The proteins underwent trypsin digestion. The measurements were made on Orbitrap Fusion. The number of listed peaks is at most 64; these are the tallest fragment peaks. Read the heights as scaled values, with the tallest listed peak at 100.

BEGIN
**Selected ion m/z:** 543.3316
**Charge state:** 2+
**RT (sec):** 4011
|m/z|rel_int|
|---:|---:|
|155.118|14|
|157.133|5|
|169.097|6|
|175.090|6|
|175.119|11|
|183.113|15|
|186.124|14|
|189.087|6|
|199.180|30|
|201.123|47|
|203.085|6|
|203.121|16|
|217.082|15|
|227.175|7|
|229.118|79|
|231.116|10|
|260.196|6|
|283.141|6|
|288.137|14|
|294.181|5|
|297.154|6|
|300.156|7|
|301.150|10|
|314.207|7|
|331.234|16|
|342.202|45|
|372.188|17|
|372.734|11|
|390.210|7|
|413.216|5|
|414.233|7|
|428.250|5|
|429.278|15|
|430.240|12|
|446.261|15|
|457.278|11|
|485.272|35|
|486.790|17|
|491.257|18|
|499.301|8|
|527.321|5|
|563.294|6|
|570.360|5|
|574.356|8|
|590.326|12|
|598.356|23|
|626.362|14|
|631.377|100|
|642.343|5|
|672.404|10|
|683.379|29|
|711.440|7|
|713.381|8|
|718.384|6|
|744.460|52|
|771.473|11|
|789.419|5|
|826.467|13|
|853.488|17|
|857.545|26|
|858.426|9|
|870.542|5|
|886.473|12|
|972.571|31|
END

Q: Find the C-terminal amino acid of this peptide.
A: Lysine (K)

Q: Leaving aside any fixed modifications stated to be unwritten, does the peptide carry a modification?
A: No, none to report.

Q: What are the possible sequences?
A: IDLIGKDAIK
Posterior probability: 0.99

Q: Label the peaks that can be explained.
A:
  186.124 GK internal
  199.180 LI-28 internal
  201.123 a2
  227.175 LI internal
  229.118 b2
  260.196 y2
  300.156 DAI internal
  301.150 GKD internal
  314.207 a3
  331.234 y3
  342.202 b3
  372.188 GKDA internal
  372.734 y7(2+)
  414.233 IGKD internal
  428.250 y4-18
  429.278 y8(2+)
  446.261 y4
  486.790 y9(2+)
  574.356 y5
  631.377 y6
  744.460 y7
  826.467 b8
  857.545 y8
  972.571 y9
Probable co-eluting peptide: AMAEAGITPAQVTGTGR [z=3] - y1 175.119, b2 203.085, y4 390.210, y5 491.257, y6 590.326, y7 718.384, y8 789.419, y9 886.473